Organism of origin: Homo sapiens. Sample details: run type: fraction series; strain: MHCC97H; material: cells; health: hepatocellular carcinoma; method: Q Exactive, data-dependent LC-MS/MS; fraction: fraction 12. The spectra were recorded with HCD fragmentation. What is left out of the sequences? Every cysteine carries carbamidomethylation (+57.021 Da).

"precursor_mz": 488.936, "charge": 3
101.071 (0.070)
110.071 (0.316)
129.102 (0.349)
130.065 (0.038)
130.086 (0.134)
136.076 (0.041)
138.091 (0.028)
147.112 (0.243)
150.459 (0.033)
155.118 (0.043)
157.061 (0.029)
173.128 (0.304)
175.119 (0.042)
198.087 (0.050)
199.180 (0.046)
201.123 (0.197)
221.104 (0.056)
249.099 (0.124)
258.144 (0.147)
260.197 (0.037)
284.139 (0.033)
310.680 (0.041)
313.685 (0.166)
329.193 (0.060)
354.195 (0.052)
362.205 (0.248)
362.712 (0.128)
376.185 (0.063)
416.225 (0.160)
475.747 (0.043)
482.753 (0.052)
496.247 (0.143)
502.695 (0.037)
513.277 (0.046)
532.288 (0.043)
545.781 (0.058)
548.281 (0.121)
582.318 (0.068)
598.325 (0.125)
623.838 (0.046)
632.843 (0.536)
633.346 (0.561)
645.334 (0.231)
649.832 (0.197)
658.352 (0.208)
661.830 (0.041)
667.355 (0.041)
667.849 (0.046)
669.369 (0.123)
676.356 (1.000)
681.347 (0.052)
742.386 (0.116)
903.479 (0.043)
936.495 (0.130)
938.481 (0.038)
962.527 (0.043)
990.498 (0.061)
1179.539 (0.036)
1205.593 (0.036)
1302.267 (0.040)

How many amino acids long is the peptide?
A total of 13 residues.

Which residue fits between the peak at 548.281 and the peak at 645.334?
The gap amounts to 97.053; the matching residue is proline (P) at residue mass 97.053.

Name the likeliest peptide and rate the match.
LSTARPPPPWSQK
Posterior probability: 0.99
Alternatives: none in contention

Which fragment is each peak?
101.071 Q immonium; 129.102 y1-H2O; 130.086 y1-NH3; 138.091 y2 2+; 147.112 y1; 173.128 a2; 201.123 b2; 258.144 y2-NH3; 284.139 PW internal; 313.685 b6 2+; 329.193 TAR internal; 362.205 y3; 416.225 STAR internal; 548.281 y4; 582.318 y10 2+; 623.838 y11-H2O 2+; 632.843 y11 2+; 633.346 y11 2+ isotope; 645.334 y5; 667.355 y12-H2O 2+; 667.849 y12-NH3 2+; 676.356 y12 2+; 742.386 y6; 936.495 y8

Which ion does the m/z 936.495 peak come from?
The ion y8 gives the peak at m/z 936.495; it corresponds to the last 8 residues (PPPPWSQK), charge 1+.

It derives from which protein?
Protein SCO1 homolog, mitochondrial (SCO1, O75880), residues 67 to 79.